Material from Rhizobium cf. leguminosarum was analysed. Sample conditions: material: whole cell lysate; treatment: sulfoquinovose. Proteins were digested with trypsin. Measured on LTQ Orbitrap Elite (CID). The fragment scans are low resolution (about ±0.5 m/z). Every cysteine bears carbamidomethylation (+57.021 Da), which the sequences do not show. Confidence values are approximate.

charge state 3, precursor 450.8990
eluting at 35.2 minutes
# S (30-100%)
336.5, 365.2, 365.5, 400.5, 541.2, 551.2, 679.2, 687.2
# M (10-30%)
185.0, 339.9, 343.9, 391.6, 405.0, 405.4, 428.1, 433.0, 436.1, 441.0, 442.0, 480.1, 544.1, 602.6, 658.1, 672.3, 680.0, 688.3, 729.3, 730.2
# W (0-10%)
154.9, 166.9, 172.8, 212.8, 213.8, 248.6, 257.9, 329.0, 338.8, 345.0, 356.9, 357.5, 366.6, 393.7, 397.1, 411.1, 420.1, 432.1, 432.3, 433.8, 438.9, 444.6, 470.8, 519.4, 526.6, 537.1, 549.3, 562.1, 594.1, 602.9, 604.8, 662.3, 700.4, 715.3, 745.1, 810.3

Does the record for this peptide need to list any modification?
No, nothing to report.

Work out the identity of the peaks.
365.2 = y3 +FAK | 480.1 = y4 +D | 551.2 = y5 +A | 679.2 = y6 +Q | 339.9 = y6^2 | 810.3 = y7 +M | 405.4 = y7^2 | 526.6 = y9^2 +EL | 562.1 = y10^2 +A | 428.1 = b4 | 541.2 = b5 +L | 672.3 = b6 +M | 336.5 = b6^2 | 400.5 = b7^2 +Q | 436.1 = b8^2 +A | 602.6 = b11^2 +DFA | 411.1 = b4-NH3 | 391.6 = b7-H2O^2

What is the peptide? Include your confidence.
RAAELMQADFAK (prob. 99%)

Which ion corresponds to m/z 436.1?
Ion b8^2 is the peak at m/z 436.1: the first 8 residues (RAAELMQA), charge 2+.

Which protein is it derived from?
Peptide ABC transporter substrate-binding protein (A4U53_34035, A0A179BC53, Rhizobium leguminosarum), residues 386 to 397 (not unique: other genes encoding it, 4).

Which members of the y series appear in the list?
y3, y4, y5, y6, y7, y9 and y10.

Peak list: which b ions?
b4, b5, b6, b7, b8 and b11.